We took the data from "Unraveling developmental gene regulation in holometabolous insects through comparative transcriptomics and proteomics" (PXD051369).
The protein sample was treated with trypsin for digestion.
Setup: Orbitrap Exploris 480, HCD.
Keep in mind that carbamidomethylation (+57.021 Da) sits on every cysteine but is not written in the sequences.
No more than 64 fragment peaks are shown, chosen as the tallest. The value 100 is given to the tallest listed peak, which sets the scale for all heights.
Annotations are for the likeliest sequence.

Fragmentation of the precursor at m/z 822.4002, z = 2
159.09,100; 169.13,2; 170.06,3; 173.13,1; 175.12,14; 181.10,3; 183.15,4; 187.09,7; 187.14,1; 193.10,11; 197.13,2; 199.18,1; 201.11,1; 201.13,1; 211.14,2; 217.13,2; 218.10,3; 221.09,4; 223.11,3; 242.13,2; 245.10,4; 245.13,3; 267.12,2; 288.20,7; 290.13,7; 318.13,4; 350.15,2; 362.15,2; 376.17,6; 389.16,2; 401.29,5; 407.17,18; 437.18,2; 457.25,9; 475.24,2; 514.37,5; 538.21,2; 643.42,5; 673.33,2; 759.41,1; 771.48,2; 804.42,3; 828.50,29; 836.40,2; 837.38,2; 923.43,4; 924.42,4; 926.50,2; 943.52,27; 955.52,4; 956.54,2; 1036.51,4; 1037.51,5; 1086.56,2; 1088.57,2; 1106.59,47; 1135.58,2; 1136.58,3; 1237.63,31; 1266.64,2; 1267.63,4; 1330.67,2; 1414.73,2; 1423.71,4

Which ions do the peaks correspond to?
mz,ion
175.12,y1
288.20,y2
401.29,y3
514.37,y4
643.42,y5
771.48,y6
828.50,y7
943.52,y8
1106.59,y9
1237.63,y10
1423.71,y11
221.09,b2
407.17,b3
538.21,b4
926.50,y8-NH3
1088.57,y9-H2O
389.16,b3-H2O
193.10,a2
290.13,internal-WM-CO
318.13,internal-WM
350.15,internal-YW
159.09,imm. W

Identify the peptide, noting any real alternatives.
GYWMYDGQELIIR (confidence 0.99)

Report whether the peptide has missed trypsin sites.
No missed sites.

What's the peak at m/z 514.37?
The peak at m/z 514.37 belongs to y4, i.e. the last 4 residues (LIIR), charge 1+.